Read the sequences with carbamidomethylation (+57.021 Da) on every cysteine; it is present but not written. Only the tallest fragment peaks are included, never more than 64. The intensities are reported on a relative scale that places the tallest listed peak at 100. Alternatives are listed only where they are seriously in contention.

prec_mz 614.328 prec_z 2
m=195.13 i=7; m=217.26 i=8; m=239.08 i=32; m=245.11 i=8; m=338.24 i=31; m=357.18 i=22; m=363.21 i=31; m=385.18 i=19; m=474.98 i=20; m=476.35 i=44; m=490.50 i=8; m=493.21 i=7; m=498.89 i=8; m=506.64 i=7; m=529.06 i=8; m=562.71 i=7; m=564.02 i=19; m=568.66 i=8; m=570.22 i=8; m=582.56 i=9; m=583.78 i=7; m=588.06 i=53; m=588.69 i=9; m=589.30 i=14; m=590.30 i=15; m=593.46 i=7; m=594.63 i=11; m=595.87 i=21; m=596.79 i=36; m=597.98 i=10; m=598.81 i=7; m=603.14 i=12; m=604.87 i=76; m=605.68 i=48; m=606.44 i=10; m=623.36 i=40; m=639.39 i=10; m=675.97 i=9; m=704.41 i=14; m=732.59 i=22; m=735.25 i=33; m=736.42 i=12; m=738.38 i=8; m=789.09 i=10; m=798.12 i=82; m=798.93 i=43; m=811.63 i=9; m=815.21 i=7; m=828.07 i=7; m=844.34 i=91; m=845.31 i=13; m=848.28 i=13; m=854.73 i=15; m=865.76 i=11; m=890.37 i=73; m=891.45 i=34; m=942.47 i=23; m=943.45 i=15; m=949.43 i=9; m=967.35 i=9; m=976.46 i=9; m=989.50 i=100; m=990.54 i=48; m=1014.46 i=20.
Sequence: THVWDVTLTR (99%)
PTMs: none | Taxon: Ceratopteris richardii | Observed mass: 1226.641 Da | Order not shown by the fragments: T7-R10
Explained peaks: 239.08 -> b2 | 338.24 -> b3 | 490.50 -> y4 | 564.02 -> y9^2+ | 604.87 -> prec-18^2+ | 639.39 -> b5 | 704.41 -> y6 | 738.38 -> b6 | 890.37 -> y7 | 891.45 -> y7 iso1 | 989.50 -> y8 | 990.54 -> y8 iso1

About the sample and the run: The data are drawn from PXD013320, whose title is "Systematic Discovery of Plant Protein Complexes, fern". The sample material stems from Ceratopteris richardii. Conditions of this sample: run type: fraction series; material: frond extract; extract: native extract, size exclusion chromatography. The sample was digested using trypsin. Acquisition was done on Orbitrap Fusion. MS2 resolution: low (0.5 m/z tolerance).